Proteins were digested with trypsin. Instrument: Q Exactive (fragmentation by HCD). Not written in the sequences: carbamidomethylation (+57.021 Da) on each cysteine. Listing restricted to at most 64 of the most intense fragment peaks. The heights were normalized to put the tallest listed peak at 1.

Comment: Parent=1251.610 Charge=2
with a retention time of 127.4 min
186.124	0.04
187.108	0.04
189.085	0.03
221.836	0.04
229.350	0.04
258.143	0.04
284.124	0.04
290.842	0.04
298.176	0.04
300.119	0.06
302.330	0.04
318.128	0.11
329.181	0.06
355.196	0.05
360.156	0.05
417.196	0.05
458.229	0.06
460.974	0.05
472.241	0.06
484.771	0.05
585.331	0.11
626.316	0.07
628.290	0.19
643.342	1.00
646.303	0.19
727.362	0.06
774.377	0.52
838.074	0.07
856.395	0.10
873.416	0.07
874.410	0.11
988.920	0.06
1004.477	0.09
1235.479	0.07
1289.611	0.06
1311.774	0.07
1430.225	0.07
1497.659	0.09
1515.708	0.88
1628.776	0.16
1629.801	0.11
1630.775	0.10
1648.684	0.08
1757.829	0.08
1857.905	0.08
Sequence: TTDVTGAVELPEGVEMVMPGDNLK - 0.90
Mods: none
Bond coverage: 10 of 23
Measured neutral mass: 2501.205 Da
Fragment ions: {"643.34": "y6", "1515.71": "y14", "774.38": "y7", "646.30": "b7", "628.29": "b7-H2O", "1628.78": "y15", "874.41": "b9", "318.13": "b3", "856.40": "b9-H2O", "1004.48": "y9", "1757.83": "y16", "626.32": "y6-NH3", "1289.61": "y12", "329.18": "int VTGA", "472.24": "y4-NH3", "727.36": "b8-H2O", "300.12": "b3-H2O", "360.16": "int VEM", "417.20": "b4", "284.12": "int PEG", "258.14": "int VTG"}